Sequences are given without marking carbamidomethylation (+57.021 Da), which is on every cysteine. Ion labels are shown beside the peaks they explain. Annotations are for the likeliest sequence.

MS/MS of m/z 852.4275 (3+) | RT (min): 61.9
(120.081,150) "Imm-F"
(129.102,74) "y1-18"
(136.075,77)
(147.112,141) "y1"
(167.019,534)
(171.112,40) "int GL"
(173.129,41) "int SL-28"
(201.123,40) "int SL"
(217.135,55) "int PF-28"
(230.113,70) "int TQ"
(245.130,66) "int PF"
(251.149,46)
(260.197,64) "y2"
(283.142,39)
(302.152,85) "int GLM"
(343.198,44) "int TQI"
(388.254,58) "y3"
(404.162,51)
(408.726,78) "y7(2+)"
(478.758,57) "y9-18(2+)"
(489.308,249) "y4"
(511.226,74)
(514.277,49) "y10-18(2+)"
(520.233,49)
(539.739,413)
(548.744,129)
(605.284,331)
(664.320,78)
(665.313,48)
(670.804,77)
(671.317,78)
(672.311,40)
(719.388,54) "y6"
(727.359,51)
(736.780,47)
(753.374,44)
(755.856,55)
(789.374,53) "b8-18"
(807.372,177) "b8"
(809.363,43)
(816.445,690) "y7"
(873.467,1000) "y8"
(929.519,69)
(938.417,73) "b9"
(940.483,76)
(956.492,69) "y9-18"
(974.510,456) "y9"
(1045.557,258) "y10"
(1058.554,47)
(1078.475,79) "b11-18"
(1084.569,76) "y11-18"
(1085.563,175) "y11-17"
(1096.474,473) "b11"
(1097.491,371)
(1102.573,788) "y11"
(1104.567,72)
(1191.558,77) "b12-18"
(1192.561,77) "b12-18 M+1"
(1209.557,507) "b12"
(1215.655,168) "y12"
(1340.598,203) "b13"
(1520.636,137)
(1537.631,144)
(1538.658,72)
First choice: SPFGM[+15.9949]SLAMTGLMLGATGPTETQIK 85%
Chemical formula: C110H183N27O36S3
Calculated mass: 2554.2481 Da
Cleavages seen: 15 of 24
Species: Homo sapiens
Measured neutral mass: 2554.261 Da

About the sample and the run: The origin of the sample is Homo sapiens. Fragmentation type: HCD.